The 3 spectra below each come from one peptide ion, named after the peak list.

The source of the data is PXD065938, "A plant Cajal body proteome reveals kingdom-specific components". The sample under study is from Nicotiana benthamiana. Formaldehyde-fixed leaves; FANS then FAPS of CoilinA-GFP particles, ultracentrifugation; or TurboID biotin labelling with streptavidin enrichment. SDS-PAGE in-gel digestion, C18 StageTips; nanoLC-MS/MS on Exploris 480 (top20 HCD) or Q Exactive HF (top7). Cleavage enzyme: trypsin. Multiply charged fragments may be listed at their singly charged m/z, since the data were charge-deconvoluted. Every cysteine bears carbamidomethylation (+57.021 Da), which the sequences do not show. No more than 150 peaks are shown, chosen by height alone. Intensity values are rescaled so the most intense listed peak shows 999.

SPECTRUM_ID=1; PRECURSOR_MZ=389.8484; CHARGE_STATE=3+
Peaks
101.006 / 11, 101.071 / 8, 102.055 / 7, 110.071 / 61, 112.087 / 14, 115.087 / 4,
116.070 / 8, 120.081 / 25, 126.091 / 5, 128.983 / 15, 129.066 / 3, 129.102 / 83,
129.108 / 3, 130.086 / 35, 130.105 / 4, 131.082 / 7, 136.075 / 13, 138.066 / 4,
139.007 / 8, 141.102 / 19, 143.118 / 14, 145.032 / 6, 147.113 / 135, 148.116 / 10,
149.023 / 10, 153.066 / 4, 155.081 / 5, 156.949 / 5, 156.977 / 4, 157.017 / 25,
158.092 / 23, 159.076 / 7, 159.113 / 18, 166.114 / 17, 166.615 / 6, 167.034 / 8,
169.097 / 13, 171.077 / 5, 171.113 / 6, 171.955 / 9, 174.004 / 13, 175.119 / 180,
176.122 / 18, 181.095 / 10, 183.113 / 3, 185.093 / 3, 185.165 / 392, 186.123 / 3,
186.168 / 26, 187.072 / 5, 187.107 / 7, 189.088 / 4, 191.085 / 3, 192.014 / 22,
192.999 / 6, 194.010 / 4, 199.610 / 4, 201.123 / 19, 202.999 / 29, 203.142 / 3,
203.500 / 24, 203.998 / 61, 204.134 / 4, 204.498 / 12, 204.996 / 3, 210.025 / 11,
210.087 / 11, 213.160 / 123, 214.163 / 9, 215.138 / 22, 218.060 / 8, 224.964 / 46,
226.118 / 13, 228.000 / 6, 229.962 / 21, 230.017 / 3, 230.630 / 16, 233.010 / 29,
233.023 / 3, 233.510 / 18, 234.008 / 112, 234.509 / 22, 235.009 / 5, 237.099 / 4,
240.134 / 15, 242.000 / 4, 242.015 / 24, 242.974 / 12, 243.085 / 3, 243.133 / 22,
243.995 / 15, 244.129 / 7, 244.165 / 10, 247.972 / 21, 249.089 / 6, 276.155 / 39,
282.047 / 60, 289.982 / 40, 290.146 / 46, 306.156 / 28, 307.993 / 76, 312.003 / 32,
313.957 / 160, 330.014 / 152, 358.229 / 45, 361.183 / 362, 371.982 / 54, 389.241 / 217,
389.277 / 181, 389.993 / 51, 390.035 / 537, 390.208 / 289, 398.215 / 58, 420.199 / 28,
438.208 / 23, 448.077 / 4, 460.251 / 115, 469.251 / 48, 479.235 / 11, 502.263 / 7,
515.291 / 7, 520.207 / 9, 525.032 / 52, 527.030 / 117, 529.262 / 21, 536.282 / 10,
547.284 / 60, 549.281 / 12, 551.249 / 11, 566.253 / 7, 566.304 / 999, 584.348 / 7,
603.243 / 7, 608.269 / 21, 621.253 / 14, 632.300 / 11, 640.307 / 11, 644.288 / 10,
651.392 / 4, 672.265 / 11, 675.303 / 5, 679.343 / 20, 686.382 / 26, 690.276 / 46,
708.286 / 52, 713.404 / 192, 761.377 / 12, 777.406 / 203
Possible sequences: {"M[Oxidation]EKDTSVADR": "confident"}
Annotated peaks: 102.055 [imm(E)] | 112.087 [imm(R-NH3)] | 158.092 [y1-NH3] | 175.119 [y1] | 176.122 [y1 13C] | 181.095 [y3^2] | 230.630 [y4^2] | 249.089 [a2] | 290.146 [y2] | 361.183 [y3] | 460.251 [y4] | 520.207 [b4] | 547.284 [y5] | 603.243 [b5-H2O] | 621.253 [b5] | 644.288 [b6-CH4SO] | 690.276 [b6-H2O] | 708.286 [b6]

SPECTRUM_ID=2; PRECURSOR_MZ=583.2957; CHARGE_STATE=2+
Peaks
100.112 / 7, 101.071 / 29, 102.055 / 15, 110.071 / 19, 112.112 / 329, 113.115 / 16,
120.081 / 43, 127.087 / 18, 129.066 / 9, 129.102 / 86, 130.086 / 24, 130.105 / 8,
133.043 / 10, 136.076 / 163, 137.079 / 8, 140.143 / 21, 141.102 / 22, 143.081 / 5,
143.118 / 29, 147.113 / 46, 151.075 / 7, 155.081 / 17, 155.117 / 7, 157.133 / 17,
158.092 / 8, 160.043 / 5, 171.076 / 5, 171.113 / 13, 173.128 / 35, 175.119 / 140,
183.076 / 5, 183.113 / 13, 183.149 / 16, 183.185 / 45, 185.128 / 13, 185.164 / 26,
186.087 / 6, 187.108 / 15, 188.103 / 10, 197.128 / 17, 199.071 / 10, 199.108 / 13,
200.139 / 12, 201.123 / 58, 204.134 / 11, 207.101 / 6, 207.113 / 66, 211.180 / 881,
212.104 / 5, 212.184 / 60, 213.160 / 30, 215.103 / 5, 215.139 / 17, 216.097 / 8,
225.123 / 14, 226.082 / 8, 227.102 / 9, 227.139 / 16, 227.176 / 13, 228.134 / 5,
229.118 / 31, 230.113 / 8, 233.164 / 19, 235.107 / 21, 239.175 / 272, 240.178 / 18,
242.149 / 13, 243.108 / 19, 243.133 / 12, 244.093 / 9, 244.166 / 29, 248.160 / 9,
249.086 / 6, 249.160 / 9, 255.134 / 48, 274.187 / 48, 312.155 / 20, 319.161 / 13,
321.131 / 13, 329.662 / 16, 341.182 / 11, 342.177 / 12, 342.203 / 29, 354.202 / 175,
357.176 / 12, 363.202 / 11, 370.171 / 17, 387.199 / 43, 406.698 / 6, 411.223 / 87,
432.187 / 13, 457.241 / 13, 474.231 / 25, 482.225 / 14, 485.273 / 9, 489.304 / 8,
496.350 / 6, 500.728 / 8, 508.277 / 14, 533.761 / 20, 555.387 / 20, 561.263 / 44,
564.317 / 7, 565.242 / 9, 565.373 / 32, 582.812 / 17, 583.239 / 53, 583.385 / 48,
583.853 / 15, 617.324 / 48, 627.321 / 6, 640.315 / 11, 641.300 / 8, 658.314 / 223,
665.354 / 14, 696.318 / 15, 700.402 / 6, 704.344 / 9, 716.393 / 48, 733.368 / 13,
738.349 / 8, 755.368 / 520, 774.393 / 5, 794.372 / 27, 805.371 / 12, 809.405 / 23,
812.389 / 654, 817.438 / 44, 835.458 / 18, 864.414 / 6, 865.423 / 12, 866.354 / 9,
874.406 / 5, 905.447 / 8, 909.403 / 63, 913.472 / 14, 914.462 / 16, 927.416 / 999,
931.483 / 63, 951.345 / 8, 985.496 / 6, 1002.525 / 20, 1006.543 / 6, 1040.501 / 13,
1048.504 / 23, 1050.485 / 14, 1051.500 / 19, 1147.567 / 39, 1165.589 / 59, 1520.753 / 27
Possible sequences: {"YANTVDLDVR": "fairly confident"}
Annotated peaks: 136.076 [imm(Y)] | 137.079 [imm(Y) 13C] | 158.092 [y1-NH3] | 175.119 [y1] | 207.113 [a2] | 235.107 [b2] | 274.187 [y2] | 432.187 [b4-H2O] | 457.241 [y8-H2O^2] | 485.273 [y4-NH3] | 617.324 [y5] | 716.393 [y6] | 817.438 [y7] | 913.472 [y8-H2O] | 914.462 [y8-NH3] | 931.483 [y8] | 985.496 [y9-NH3] | 1002.525 [y9] | 1165.589 [parent]

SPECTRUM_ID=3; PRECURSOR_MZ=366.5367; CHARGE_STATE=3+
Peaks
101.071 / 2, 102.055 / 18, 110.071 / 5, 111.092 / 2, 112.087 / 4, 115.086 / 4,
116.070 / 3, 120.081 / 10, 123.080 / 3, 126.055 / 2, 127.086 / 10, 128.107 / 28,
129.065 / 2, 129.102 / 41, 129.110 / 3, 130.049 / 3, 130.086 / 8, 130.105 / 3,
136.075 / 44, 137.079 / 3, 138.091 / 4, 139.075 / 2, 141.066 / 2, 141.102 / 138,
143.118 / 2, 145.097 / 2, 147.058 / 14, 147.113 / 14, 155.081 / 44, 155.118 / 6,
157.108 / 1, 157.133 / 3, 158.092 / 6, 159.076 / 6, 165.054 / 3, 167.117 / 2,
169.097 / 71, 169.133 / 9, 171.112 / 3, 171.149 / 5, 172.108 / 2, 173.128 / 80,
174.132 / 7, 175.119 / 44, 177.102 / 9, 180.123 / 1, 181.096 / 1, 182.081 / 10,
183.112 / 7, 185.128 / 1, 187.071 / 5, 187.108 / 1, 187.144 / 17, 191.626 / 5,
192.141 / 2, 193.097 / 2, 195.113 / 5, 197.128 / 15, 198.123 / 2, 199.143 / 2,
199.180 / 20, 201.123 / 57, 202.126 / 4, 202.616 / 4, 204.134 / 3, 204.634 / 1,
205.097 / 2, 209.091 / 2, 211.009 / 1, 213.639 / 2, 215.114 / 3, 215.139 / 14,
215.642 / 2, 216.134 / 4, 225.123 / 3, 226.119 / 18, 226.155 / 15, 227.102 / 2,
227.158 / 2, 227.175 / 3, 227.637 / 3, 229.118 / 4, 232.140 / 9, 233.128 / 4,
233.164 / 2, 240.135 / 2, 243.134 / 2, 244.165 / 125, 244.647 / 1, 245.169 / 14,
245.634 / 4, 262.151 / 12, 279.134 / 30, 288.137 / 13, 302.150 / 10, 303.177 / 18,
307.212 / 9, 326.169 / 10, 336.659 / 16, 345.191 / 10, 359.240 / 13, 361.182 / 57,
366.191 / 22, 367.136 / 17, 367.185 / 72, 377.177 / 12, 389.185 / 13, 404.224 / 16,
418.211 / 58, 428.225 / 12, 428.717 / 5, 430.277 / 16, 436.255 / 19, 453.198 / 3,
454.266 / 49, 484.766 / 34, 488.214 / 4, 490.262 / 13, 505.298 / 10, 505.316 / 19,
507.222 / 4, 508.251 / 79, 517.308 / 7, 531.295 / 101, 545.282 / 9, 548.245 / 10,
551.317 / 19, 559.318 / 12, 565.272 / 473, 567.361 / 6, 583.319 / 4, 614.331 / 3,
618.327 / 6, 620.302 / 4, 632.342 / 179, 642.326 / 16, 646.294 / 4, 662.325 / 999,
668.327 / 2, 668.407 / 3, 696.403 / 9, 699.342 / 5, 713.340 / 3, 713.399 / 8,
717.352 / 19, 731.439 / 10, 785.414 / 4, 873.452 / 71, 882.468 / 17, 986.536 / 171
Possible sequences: {"SKPPEEAALR": "fairly confident"}
Annotated peaks: 102.055 [imm(E)] | 112.087 [imm(R-NH3)] | 157.108 [y1-H2O] | 158.092 [y1-NH3] | 175.119 [y1] | 180.123 [y3^2] | 198.123 [b2-H2O] | 216.134 [b2] | 359.240 [y3] | 361.182 [b7-H2O^2] | 430.277 [y4] | 559.318 [y5] | 668.327 [b6] | 785.414 [y7] | 882.468 [y8]